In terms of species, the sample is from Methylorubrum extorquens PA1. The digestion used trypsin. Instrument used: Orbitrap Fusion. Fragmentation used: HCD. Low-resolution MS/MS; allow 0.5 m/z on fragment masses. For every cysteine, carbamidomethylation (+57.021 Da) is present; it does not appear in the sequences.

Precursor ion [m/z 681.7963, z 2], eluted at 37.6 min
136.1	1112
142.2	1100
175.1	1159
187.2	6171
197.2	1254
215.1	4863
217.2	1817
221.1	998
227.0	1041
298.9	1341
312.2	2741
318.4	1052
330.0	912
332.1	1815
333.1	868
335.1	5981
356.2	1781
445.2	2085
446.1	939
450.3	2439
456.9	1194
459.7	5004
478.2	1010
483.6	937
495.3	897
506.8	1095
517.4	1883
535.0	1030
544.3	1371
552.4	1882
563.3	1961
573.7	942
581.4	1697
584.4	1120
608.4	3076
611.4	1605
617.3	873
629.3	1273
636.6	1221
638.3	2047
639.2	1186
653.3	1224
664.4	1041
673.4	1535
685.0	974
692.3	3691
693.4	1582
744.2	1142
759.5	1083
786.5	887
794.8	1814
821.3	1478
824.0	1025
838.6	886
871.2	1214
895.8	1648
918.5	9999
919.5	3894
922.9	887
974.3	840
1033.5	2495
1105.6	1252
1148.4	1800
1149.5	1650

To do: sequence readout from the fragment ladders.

The precursor is at m/z 681.7963, its charge is 2+, and its neutral mass is 1361.578 Da.

y fragments, read from the C-terminus, starting with one water and one proton (19.018):
y1 175.1: +156.1 = R
y2 335.1: +160.0 = C(+57.02)
y3 450.3: +115.2 = D
y4 563.3: +113.0 = L/I
y5 692.3: +129.0 = E
y6 821.3: +129.0 = E
y7 918.5: +97.2 = P
y8 1033.5: +115.0 = D
y9 1148.4: +114.9 = D
Interval from the last y ion to the full peptide (MH+): 214.2 = tentatively D + V, or L/I + T, order unknown

The b ions, taken from the N-terminus, build up from a proton (1.007):
b2 215.1: +214.1 = tentatively D + V, or L/I + T, order unknown
b3 330.0: +114.9 = D
b4 445.2: +115.2 = D

Putting the steps together: <gap 214.1>DDPEELDCR. This is not a full sequence. Leu and Ile weigh the same, so both are written L.

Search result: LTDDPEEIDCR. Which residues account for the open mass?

- LT: calculated 214.132, observed 214.1
Total: 1361.577 Da calculated, 1361.578 Da from the precursor.

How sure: very strong, 99%
Annotated peaks: 175.1 is y(1); 335.1 is y(2); 450.3 is y(3); 563.3 is y(4); 692.3 is y(5); 821.3 is y(6); 918.5 is y(7); 459.7 is y(7)++; 1033.5 is y(8); 517.4 is y(8)++; 1148.4 is y(9); 215.1 is b(2); 330.0 is b(3); 445.2 is b(4); 197.2 is b(2)-H2O; 312.2 is b(3)-H2O; 653.3 is b(6)-H2O; 187.2 is a(2); 693.4 is y(5) isotope; 919.5 is y(7) isotope; 1149.5 is y(9) isotope